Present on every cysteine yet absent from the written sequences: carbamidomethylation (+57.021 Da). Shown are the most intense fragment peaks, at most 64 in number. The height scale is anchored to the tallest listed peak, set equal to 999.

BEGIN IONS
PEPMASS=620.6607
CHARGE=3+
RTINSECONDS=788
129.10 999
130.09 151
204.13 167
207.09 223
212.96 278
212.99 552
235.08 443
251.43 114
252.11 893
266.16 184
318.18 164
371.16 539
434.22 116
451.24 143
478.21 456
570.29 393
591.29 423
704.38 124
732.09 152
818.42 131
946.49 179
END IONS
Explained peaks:
| m/z | ion |
|---|---|
| 204.13 | y(2) |
| 318.18 | y(3) |
| 478.21 | y(4) |
| 591.29 | y(5) |
| 704.38 | y(6) |
| 818.42 | y(7) |
| 946.49 | y(8) |
| 252.11 | b(2) |
| 129.10 | y(1)-H2O |
| 130.09 | y(1)-NH3 |
| 235.08 | b(2)-NH3 |
| 371.16 | b(3)-H2O |
| 570.29 | b(5)-H2O |
| 266.16 | int HK |
| 451.24 | int NHKA |
Sequences that fit:
  HNHKAPTKQNLLCNGK	confident
Modified residues: only the fixed ones
Molecular formula: C78H130N28O23S
Intensity explained: 79%
Bond coverage: 8 of 15
Protein: VWFA domain-containing protein (DPMN_143807, A0A9D4JKC9)
Location: 252-267
Stretches of unproven order: H1-N2, H3-K8, G15-K16

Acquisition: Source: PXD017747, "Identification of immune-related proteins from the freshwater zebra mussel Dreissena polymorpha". The sample comes from Dreissena polymorpha. Digest: trypsin. The experiment used Q Exactive HF as its mass spectrometer.